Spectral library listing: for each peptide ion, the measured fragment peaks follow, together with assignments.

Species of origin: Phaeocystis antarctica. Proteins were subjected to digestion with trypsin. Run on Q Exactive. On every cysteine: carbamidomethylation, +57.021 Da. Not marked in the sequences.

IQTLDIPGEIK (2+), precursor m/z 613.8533
86.097 [100] (immonium L/I)
543.313 [30] (y5)
242.150 [28] (b2)
131.118 [21]
120.081 [17]
986.576 [12]
129.102 [12] (y1-H2O)
147.112 [10] (y1)
284.124 [10] (internal PGE)
225.123 [10] (b2-NH3)
985.552 [9] (y9)
136.075 [9]
397.206 [8] (internal IPGE)
102.055 [7] (immonium E)
656.395 [7] (y6)
260.196 [7] (y2)
175.119 [7]
686.382 [6]
187.143 [6] (internal TL-CO)
101.071 [5] (immonium Q)
110.071 [5]
330.165 [5] (internal TLD)
201.123 [5] (internal LD-CO)
230.114 [5] (internal QT)
884.500 [5] (y8)
130.086 [5] (y1-NH3)
771.421 [5] (y7)
237.123 [5]
288.202 [4]
208.097 [4]
548.806 [4]
157.133 [4]
887.509 [4]
774.429 [3]
197.127 [3] (internal TL-H2O)
229.117 [3] (internal LD)
783.429 [3]
441.198 [3]
215.138 [3] (internal TL)
173.128 [3]
325.186 [3] (b3-H2O)
181.060 [3]
846.367 [3]
119.082 [3]
802.429 [3]
636.376 [2]
244.165 [2]
343.195 [2] (b3)
200.138 [2]
92.014 [2]
265.117 [2]
341.217 [2]
369.214 [2]
185.164 [2]
392.223 [2]
661.349 [1]
199.180 [1]
155.081 [1] (internal PG)
231.097 [1]
235.144 [1]
212.103 [1] (internal QT-H2O)
183.112 [1]
157.060 [1]
245.128 [1]
129.066 [1]
539.297 [1]
115.087 [1]
130.065 [1]
87.056 [1]
228.133 [1]
86.118 [1]
975.399 [1]
131.081 [1]
370.210 [1]
767.408 [1]
714.377 [1]
143.118 [1]
159.076 [1]
214.153 [1] (a2)
525.302 [1] (y5-H2O)
170.091 [1]
258.145 [1]
217.134 [1]
195.076 [1]
256.129 [1]
185.128 [1]
423.184 [1]
311.171 [1]
Assignment confidence: 99%